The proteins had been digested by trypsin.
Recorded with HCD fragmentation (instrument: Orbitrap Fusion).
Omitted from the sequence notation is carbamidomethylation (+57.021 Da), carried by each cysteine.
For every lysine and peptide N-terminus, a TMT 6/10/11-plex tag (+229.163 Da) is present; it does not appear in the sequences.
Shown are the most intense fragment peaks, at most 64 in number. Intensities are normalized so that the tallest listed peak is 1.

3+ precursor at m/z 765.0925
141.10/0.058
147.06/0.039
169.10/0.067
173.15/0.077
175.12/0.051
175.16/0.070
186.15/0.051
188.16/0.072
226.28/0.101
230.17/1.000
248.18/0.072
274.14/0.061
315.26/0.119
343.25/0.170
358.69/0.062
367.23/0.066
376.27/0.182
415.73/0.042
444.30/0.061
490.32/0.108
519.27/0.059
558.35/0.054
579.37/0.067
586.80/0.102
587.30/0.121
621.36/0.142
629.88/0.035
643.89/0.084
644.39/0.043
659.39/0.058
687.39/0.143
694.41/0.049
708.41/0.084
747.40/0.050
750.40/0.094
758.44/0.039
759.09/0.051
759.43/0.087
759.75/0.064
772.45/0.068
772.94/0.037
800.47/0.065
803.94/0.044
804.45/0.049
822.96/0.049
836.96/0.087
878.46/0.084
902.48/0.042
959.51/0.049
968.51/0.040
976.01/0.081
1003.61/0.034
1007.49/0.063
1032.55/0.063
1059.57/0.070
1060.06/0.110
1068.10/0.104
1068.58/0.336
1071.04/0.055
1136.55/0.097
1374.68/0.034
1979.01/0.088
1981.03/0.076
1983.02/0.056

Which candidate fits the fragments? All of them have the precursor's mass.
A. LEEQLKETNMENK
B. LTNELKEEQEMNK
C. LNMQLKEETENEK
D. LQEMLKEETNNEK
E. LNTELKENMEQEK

B
Matched b and y ions stand at 8 for A, 22 for B, 4 for C, 4 for D and 13 for E.

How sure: 0.99
Peak identities: 376.27 -> y1+, 490.32 -> y2+, 621.36 -> y3+, 750.40 -> y4+, 878.46 -> y5+, 1007.49 -> y6+, 1136.55 -> y7+, 747.40 -> y8++, 803.94 -> y9++, 976.01 -> y12++, 343.25 -> b1+, 444.30 -> b2+, 558.35 -> b3+, 687.39 -> b4+, 800.47 -> b5+, 579.37 -> b6++, 643.89 -> b7++, 708.41 -> b8++, 772.45 -> b9++, 836.96 -> b10++, 902.48 -> b11++, 959.51 -> b12++, 315.26 -> a1+, 659.39 -> a4+, 759.09 -> p-H2O+++, 759.43 -> p-NH3+++, 230.17 -> cleaved tag, 804.45 -> y9++ isotope